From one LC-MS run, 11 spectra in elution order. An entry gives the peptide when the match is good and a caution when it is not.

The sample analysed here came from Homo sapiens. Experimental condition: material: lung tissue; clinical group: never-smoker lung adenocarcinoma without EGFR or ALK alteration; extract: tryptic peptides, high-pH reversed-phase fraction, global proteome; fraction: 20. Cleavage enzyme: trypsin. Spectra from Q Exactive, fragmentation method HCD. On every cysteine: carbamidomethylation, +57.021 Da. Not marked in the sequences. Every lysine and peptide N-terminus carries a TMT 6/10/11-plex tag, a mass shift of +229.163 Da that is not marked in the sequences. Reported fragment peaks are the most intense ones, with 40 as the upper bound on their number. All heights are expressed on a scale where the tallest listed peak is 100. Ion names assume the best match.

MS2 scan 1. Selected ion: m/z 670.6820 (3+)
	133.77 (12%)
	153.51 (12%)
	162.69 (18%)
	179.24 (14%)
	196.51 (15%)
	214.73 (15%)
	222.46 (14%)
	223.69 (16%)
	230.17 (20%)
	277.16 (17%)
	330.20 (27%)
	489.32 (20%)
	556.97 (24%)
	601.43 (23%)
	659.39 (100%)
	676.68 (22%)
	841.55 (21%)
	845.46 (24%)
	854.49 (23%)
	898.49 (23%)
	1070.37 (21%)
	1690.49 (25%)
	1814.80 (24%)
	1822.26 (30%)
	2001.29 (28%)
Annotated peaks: none made
Sequence: unknown

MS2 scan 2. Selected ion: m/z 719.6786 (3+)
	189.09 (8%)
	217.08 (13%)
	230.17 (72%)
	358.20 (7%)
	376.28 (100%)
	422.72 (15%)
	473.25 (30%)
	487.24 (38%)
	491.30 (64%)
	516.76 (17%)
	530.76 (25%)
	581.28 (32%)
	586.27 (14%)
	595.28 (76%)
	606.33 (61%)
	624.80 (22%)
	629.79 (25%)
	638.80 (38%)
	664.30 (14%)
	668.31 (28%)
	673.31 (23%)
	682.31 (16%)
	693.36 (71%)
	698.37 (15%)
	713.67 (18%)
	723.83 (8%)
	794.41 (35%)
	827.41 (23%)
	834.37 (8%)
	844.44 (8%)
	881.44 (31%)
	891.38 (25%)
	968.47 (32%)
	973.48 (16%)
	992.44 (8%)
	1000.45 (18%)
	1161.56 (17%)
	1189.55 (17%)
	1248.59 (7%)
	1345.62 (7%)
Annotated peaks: none made
Sequence: unknown

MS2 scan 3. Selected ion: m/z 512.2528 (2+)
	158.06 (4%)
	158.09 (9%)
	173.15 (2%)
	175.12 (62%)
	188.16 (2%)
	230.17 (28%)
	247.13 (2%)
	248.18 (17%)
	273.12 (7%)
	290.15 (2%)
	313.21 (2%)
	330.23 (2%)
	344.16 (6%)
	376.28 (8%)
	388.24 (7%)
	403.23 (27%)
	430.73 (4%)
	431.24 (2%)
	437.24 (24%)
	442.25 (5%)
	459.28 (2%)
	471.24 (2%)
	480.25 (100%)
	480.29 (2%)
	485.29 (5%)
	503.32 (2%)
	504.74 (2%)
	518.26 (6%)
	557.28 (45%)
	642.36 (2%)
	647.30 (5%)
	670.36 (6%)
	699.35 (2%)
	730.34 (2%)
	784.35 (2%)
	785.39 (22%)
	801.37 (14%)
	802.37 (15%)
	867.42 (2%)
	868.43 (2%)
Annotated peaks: none made
Sequence: no peptide assigned

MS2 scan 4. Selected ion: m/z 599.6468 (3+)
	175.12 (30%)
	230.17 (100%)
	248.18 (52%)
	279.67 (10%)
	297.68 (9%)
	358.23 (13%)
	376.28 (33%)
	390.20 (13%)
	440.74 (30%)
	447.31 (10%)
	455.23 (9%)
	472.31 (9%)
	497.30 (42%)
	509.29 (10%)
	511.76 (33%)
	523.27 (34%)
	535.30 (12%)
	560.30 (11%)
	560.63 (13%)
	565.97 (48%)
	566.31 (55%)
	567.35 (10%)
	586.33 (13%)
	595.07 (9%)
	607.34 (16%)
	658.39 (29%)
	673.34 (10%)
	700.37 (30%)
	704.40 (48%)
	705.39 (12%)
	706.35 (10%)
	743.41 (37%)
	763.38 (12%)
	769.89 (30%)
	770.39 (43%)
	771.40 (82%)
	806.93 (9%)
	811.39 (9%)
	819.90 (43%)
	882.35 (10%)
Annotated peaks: 230.17 -> intact tag; 771.40 -> b6+; 704.40 -> y4+; 743.41 -> a6+; 376.28 -> y1+; 511.76 -> b8++; 700.37 -> b5+; 607.34 -> y3+; 390.20 -> b1+; 586.33 -> b3+; 447.31 -> y2+
Sequence: CPVGGAHNAPCAK - 0.98

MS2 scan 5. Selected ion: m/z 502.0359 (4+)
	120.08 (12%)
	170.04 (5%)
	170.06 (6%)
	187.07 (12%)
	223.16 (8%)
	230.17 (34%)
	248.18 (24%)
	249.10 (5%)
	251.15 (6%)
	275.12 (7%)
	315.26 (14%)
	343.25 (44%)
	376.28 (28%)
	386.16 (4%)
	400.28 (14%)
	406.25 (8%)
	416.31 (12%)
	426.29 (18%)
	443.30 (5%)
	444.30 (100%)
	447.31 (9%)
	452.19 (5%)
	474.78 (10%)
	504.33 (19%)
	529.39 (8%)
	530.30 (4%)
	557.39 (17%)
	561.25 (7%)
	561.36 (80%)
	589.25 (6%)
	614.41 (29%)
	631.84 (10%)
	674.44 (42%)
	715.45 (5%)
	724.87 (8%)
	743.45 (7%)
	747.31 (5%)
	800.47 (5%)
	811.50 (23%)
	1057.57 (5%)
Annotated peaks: none made
Sequence: no reliable match

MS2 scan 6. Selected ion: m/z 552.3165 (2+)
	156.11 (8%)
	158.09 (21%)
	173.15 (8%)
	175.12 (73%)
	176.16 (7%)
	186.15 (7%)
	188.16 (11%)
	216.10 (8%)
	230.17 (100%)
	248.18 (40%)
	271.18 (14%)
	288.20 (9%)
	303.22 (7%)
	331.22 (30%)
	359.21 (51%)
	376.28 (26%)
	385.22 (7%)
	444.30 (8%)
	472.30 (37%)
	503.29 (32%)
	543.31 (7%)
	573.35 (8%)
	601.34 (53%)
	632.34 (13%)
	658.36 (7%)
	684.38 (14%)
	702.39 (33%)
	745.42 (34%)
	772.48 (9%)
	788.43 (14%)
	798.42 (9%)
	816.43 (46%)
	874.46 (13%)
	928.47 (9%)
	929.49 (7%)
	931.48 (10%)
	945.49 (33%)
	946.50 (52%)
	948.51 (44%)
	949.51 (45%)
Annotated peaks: 230.17 -> intact tag; 175.12 -> y1+; 601.34 -> b3+; 359.21 -> b1+; 816.43 -> b5+; 472.30 -> b2+; 745.42 -> y6+; 702.39 -> b4+; 503.29 -> y4+; 331.22 -> a1+; 158.09 -> y1-NH3+; 788.43 -> a5+; 684.38 -> b4-H2O+; 271.18 -> y2-NH3+; 632.34 -> y5+; 288.20 -> y2+; 798.42 -> b5-H2O+; 216.10 -> int. TN; 573.35 -> a3+; 444.30 -> a2+; 385.22 -> y3-NH3+; 543.31 -> parent-H2O++
Sequence: EIETNLR - 0.95

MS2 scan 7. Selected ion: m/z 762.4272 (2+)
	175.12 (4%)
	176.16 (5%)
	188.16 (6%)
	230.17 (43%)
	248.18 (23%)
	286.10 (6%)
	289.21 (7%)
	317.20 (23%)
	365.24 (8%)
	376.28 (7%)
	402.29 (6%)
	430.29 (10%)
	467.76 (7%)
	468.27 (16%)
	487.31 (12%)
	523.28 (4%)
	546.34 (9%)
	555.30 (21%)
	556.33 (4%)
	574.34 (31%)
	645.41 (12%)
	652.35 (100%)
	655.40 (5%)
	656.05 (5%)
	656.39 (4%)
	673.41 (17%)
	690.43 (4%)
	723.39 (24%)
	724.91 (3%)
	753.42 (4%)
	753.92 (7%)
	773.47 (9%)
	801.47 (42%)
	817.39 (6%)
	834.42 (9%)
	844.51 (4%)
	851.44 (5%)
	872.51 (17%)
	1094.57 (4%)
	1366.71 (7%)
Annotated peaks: 652.35 -> y6+; 230.17 -> intact tag; 801.47 -> b6+; 574.34 -> b4+; 723.39 -> y7+; 872.51 -> b7+; 487.31 -> b3+; 546.34 -> a4+; 753.92 -> parent-NH3++; 175.12 -> y1+; 556.33 -> b4-H2O+; 753.42 -> parent-H2O++
Sequence: ASVSARATGTAFR - 0.25 / another sequence or form - 0.75

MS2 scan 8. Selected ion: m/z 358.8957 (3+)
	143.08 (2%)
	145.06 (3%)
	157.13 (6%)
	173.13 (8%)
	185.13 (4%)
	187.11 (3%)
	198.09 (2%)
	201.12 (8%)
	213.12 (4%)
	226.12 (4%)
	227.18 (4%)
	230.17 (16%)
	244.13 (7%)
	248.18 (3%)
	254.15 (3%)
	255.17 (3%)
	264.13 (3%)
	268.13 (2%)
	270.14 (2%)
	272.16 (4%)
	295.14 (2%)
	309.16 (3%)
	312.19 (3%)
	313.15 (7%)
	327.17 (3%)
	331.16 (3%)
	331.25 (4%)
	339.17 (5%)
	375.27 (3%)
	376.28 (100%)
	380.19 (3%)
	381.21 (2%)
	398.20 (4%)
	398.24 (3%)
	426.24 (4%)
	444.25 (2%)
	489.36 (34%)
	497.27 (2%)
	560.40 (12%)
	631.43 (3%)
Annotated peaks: none made
Sequence: no peptide assigned

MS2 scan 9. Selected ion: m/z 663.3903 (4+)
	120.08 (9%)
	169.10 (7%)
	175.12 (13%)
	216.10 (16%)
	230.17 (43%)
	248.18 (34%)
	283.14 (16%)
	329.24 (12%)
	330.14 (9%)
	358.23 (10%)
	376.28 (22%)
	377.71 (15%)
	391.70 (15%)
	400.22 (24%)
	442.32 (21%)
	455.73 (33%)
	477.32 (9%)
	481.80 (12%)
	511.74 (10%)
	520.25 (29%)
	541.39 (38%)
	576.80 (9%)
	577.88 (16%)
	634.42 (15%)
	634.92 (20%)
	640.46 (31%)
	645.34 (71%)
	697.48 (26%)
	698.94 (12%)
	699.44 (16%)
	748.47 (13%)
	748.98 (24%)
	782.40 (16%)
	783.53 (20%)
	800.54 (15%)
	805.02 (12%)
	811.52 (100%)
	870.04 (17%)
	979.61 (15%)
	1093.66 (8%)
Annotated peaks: none made
Sequence: no confident match

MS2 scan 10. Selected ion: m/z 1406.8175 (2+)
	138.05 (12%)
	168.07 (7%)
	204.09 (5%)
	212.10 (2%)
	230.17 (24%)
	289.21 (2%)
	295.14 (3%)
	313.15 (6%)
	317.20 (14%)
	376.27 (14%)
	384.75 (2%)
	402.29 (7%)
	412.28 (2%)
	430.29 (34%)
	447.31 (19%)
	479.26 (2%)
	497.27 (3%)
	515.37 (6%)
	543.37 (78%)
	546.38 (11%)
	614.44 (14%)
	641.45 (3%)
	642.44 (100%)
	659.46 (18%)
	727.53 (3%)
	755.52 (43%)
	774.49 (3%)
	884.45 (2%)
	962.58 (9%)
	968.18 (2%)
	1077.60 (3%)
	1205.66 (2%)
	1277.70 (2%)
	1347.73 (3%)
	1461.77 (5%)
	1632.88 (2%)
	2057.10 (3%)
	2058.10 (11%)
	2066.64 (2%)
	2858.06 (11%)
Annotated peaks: none made
Sequence: no reliable match

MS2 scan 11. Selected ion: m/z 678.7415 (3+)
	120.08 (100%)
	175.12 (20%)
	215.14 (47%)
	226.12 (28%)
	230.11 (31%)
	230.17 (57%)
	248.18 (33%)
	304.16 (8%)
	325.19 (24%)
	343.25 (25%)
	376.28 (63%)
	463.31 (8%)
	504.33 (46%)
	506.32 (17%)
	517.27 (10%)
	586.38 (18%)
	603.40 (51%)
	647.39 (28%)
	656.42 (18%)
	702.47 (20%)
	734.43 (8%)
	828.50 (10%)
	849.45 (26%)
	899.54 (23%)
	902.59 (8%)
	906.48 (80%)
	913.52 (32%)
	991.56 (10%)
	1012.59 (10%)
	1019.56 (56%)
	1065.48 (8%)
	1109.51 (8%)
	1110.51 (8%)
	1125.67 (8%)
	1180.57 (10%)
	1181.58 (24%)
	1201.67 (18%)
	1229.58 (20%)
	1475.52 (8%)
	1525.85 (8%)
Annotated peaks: 906.48 -> b6+; 376.28 -> y1+; 230.17 -> intact tag; 1019.56 -> b7+; 603.40 -> y3+; 504.33 -> y2+; 849.45 -> b5+; 343.25 -> b1+; 702.47 -> y4+; 586.38 -> y3-NH3+; 1201.67 -> b9-H2O+; 506.32 -> b2+; 991.56 -> a7+; 902.59 -> y6+; 734.43 -> b4+
Sequence: IYIDDGLISLVVQK - 0.90